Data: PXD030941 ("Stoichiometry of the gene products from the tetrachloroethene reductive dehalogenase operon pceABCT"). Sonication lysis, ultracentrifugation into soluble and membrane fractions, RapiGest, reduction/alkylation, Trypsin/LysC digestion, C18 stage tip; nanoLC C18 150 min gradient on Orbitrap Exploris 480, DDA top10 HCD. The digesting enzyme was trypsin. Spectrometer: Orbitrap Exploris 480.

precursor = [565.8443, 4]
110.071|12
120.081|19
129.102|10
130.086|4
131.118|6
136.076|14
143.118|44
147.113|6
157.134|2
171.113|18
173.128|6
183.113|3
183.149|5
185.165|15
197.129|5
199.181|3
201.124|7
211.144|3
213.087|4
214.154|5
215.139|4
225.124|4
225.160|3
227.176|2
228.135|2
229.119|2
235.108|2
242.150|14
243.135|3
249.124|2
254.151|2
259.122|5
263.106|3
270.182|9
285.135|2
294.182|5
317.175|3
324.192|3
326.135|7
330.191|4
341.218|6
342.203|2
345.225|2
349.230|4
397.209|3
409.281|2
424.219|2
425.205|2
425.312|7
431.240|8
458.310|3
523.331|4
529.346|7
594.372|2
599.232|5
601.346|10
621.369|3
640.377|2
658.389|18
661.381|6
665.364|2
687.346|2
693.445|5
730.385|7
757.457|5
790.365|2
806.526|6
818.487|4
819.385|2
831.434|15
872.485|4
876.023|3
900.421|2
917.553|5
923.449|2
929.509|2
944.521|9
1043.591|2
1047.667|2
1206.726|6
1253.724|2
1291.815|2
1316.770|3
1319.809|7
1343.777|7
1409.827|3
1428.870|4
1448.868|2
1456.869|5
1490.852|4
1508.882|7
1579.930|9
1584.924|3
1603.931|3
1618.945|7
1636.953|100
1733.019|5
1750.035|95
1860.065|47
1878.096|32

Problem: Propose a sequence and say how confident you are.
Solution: GIVLQLGAVRPIVLTEGLHFK
Est. probability: 99%
Alternatives: n/a

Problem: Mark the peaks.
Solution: y15 at 1636.953, y16 at 1750.035, a2 at 143.118, y17 at 1878.096, imm F at 120.081, b2 at 171.113, y7 at 831.434, int LQ at 242.150, imm H at 110.071, y5 at 601.346, y1-H2O at 129.102, y8 at 944.521, y14 at 1579.930, b3 at 270.182, y3 at 431.240, y6 at 730.385, y13 at 1508.882, y15-H2O at 1618.945, int VLQ at 341.218, y1 at 147.113, y16-NH3 at 1733.019, y2 at 294.182, int LT-H2O at 197.129, int PI-CO at 183.149, int LQ-CO at 214.154, y1-NH3 at 130.086, int LT at 215.139, y12 at 1409.827, int PI at 211.144, int GAV at 228.135, int HF at 285.135, y11 at 1253.724, y9 at 1043.591

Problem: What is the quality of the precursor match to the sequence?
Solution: Calculation gives m/z 565.8440, hence an error of +0.6 ppm.

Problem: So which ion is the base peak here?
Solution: m/z 1636.953, ion y15, the last 15 residues (GAVRPIVLTEGLHFK), charge 1+.